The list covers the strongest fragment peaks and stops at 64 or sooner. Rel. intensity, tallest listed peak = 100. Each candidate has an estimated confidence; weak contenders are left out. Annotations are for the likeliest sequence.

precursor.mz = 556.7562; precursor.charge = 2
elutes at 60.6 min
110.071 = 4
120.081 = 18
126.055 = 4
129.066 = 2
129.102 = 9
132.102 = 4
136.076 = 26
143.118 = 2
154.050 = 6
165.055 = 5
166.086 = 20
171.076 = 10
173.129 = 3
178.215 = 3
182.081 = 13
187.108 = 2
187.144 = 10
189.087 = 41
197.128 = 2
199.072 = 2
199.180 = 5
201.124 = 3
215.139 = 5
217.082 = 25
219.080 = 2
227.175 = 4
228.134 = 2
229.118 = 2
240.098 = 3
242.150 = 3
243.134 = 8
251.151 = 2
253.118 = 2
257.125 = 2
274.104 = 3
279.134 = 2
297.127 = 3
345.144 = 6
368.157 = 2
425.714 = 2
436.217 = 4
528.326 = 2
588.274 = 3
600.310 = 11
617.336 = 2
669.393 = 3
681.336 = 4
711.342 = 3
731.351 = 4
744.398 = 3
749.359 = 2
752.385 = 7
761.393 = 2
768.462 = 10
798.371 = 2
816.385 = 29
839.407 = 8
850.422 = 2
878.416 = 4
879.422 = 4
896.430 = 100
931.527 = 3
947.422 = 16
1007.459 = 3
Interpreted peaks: 166.086 is y1 +F; 297.127 is y2 +M; 681.336 is y5 +RLD; 839.407 is y7 +SA; 896.430 is y8 +G; 217.082 is b2 +SE; 274.104 is b3 +G; 588.274 is b6 +SAR; 816.385 is b8 +LD; 947.422 is b9 +M; 878.416 is y8-H2O; 1007.459 is y9-H2O; 199.072 is b2-H2O; 798.371 is b8-H2O; 189.087 is a2; 201.124 is internal LD-CO; 229.118 is internal LD; 120.081 is Imm-F; 879.422 is y8-H2O+i
Assignment: SEGSARLDMF [0.99]
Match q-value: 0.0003 | Neutral mass: 1111.498 Da

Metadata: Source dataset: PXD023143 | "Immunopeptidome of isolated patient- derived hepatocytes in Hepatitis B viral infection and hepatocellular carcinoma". The specimen is from Homo sapiens. Sample details: extract: HLA-I bound peptides (immunoprecipitation). A protease was not used on the sample before the peptides were measured. The measurements used Orbitrap Fusion Lumos as the mass spectrometer and HCD for fragmentation.